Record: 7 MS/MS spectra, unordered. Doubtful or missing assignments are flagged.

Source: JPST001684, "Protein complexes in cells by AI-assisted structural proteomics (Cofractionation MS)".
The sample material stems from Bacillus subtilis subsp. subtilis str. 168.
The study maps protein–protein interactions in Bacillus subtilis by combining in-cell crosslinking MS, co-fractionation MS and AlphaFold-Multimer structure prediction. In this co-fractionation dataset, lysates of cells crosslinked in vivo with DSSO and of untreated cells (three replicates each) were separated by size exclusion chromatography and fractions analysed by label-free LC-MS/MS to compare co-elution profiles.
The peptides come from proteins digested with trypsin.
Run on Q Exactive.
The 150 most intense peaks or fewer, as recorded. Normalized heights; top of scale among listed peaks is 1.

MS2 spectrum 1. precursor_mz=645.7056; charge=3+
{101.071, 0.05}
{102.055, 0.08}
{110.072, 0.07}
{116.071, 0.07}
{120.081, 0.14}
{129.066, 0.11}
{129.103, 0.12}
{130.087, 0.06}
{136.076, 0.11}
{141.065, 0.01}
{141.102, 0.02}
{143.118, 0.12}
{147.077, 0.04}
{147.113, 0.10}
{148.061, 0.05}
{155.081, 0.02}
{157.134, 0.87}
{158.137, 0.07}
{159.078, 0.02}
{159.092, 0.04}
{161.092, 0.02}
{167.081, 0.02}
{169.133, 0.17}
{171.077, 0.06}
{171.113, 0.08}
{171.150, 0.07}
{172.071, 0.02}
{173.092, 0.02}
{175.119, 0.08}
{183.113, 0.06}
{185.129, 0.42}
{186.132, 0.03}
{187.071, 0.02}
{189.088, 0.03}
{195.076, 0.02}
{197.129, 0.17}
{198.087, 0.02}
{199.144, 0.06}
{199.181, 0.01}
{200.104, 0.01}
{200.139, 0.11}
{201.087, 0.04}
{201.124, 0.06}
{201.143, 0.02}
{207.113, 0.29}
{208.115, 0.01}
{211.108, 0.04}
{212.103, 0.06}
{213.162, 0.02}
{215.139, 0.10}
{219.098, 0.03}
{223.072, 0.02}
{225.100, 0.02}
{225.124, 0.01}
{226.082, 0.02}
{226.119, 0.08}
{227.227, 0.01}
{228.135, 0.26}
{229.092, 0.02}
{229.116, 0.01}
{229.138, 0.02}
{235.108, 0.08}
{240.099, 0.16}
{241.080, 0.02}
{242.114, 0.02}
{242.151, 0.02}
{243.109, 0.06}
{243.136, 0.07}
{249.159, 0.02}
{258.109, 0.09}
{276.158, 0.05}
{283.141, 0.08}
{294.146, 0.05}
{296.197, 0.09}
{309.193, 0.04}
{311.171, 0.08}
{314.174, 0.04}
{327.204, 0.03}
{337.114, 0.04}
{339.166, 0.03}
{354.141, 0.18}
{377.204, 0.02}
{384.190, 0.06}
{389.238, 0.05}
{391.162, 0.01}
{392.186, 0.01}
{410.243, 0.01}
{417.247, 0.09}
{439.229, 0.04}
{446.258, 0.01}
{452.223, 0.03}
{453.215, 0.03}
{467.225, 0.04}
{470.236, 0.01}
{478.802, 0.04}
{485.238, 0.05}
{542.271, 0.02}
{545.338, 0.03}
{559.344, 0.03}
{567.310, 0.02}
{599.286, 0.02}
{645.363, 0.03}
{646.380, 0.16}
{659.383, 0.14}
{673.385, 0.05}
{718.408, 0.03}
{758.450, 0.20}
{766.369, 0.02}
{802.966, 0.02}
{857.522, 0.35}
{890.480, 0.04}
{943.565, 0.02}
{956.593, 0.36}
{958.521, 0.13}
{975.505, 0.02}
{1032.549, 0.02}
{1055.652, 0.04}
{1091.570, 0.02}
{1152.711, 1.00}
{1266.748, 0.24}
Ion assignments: no ion series assigned
What it could be: none found

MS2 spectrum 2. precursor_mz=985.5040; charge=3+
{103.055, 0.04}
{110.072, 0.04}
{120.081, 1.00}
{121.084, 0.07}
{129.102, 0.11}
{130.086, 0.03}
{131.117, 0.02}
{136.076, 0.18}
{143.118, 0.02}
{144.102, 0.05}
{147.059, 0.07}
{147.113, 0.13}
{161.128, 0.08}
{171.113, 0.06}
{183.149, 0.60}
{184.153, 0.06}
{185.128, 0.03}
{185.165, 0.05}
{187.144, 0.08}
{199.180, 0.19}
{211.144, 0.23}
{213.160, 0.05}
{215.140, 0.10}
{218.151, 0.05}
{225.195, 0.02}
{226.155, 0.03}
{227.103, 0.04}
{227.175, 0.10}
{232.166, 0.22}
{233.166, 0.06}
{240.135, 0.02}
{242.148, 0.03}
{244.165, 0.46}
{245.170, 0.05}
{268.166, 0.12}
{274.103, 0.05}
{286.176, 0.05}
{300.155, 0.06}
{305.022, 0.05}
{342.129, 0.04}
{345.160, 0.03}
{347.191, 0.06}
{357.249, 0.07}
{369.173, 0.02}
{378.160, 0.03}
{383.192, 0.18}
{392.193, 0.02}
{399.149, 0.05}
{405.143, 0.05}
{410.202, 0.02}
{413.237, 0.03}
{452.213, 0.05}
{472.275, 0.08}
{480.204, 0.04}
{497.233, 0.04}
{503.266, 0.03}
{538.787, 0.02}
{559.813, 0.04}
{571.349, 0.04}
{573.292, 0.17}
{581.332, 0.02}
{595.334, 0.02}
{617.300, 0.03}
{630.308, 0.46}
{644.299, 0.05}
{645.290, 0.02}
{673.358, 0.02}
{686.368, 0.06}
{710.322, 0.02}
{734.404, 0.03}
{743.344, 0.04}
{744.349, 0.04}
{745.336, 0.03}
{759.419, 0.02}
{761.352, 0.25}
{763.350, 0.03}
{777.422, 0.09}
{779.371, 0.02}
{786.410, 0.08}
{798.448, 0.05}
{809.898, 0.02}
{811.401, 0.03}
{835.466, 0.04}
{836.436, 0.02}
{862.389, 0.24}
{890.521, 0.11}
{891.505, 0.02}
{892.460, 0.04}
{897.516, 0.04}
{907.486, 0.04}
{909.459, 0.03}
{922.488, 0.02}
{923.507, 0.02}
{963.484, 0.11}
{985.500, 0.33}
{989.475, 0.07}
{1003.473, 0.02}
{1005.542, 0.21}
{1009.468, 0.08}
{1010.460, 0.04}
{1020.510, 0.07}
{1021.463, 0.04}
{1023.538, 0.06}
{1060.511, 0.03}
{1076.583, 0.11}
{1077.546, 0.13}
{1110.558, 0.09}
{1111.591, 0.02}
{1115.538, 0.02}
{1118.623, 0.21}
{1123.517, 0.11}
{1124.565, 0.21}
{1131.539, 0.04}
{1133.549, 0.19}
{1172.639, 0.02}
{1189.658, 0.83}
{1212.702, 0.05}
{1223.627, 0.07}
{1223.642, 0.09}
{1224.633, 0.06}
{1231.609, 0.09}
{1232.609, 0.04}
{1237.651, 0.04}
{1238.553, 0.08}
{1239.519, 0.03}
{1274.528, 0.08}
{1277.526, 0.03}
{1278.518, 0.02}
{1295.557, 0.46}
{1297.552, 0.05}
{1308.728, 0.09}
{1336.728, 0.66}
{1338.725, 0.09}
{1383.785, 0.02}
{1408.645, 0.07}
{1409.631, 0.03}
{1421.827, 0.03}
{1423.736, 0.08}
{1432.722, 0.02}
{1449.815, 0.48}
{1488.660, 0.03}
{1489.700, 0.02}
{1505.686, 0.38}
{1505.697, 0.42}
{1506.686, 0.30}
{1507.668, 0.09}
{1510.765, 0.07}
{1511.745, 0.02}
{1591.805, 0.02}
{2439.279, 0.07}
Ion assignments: no ion series assigned
What it could be: unknown

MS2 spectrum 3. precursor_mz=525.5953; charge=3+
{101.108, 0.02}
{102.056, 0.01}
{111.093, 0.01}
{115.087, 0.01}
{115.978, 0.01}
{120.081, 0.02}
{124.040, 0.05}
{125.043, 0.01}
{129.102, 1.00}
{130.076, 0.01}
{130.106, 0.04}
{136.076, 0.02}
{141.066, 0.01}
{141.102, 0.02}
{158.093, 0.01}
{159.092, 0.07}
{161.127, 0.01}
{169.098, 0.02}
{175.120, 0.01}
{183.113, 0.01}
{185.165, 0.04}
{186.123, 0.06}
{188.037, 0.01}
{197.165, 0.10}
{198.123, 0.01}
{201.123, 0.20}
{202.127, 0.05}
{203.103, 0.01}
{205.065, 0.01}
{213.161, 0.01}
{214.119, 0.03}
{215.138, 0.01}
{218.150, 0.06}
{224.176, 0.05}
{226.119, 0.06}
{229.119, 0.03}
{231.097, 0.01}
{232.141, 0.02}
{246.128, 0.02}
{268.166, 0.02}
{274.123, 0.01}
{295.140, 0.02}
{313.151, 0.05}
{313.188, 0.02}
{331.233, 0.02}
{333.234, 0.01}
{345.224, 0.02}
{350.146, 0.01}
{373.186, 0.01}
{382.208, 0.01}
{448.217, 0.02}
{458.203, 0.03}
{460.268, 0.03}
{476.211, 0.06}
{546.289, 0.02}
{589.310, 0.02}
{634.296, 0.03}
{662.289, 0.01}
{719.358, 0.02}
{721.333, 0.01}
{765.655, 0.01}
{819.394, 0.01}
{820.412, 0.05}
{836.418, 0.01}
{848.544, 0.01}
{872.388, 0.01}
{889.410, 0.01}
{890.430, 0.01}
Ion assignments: 175.120 = y1, 232.141 = y2, 345.224 = y3, 373.186 = y7 2+, 889.410 = y9, 214.119 = b2, 313.188 = b3, 158.093 = y1-NH3, 872.388 = y9-NH3, 186.123 = a2
What it could be:
* NVVC[+71.0371]VVSGGNNDIGR selected as M+1: 0.30

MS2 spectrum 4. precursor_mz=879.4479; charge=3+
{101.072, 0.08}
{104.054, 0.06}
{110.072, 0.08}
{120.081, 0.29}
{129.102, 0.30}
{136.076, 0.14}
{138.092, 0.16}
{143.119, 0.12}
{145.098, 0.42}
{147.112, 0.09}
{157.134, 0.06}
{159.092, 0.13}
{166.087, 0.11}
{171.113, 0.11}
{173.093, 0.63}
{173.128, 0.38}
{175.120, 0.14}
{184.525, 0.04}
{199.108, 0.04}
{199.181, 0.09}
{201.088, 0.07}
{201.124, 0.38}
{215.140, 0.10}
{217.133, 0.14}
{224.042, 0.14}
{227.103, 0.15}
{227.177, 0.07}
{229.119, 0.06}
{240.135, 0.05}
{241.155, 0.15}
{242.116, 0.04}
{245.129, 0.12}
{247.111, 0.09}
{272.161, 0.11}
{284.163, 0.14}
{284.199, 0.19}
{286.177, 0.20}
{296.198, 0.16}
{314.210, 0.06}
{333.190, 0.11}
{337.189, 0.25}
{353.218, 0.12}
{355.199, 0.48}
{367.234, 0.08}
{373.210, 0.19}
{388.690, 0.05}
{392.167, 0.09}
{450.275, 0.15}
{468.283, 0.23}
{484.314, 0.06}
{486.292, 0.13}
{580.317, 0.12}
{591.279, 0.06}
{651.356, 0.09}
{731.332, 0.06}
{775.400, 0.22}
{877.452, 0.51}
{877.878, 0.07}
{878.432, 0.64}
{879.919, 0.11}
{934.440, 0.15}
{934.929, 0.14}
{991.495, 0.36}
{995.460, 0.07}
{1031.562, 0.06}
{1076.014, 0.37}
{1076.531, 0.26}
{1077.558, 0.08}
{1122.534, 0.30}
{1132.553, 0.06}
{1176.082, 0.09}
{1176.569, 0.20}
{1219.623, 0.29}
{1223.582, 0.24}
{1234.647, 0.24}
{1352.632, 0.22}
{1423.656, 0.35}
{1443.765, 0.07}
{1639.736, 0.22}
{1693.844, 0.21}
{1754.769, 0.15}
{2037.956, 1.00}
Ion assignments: no ion series assigned
What it could be: no peptide assigned

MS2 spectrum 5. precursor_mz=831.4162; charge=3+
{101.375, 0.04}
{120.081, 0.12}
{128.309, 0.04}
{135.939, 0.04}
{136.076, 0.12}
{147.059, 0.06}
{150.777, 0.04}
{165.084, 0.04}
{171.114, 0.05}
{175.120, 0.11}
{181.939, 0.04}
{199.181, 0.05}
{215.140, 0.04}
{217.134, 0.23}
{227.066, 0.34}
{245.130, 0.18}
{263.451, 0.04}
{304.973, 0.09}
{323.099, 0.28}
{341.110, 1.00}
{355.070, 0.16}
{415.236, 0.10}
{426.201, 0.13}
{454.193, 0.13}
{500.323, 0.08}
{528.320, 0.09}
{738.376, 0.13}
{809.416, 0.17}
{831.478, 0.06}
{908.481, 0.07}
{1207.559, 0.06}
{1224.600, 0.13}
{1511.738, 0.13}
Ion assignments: 175.120 = y1, 738.376 = y6, 809.416 = y7, 908.481 = y8, 1224.600 = y11, 1511.738 = y13, 227.066 = b2, 341.110 = b3, 454.193 = b4, 1207.559 = y11-NH3, 323.099 = b3-H2O, 426.201 = a4, 171.114 = internal LG, 217.134 = internal PF-CO, 245.130 = internal PF, 415.236 = internal PFLG, 528.320 = internal PFLGI, 120.081 = imm. F, 136.076 = imm. Y
What it could be:
* EN[-17.0265]NIPFLGIC[+71.0371]LGMQVASIEYAR: 0.30
* ENN[-17.0265]IPFLGIC[+71.0371]LGMQVASIEYAR: 0.05

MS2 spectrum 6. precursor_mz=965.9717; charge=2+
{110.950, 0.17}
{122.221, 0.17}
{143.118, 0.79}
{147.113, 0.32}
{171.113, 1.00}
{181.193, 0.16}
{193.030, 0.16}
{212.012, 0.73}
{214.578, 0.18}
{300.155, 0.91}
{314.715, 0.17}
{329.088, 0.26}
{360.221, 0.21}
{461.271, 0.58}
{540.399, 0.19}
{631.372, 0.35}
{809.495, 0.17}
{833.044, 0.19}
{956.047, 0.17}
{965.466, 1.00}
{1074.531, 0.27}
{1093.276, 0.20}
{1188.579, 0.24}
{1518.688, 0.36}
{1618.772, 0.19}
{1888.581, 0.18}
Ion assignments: 147.113 = y1, 360.221 = y3, 461.271 = y4, 631.372 = y6, 1074.531 = y10, 1188.579 = y11, 1518.688 = y14, 171.113 = b2, 300.155 = b3, 143.118 = a2
What it could be:
* AVELSNENAEQN(deam)GITNVK: 0.95

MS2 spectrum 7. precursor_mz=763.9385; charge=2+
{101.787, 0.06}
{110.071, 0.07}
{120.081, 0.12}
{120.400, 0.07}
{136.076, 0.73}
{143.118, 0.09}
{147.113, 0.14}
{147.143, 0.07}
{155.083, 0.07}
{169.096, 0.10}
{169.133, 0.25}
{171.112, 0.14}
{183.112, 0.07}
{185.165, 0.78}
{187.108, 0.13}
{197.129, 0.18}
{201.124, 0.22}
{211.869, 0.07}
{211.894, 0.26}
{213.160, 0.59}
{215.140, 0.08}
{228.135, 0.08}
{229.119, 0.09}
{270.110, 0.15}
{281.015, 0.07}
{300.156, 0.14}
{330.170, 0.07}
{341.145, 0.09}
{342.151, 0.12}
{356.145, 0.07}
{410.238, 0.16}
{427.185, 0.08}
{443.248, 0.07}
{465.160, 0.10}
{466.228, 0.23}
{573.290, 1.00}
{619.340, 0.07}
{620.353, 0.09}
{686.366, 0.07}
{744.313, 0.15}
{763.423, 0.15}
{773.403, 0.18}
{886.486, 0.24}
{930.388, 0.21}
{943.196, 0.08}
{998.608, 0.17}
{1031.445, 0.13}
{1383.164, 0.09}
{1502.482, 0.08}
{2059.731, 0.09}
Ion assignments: 147.113 = y1, 573.290 = y5, 686.366 = y6, 773.403 = y7, 886.486 = y8, 213.160 = b2, 201.124 = y2-NH3, 185.165 = a2, 356.145 = internal PE(me)D, 427.185 = internal PE(me)DA, 443.248 = internal ILDT
What it could be:
* VILDTVLSIPE(me)DAK: 0.25
* VILDTVLSIPED(me)AK: 0.15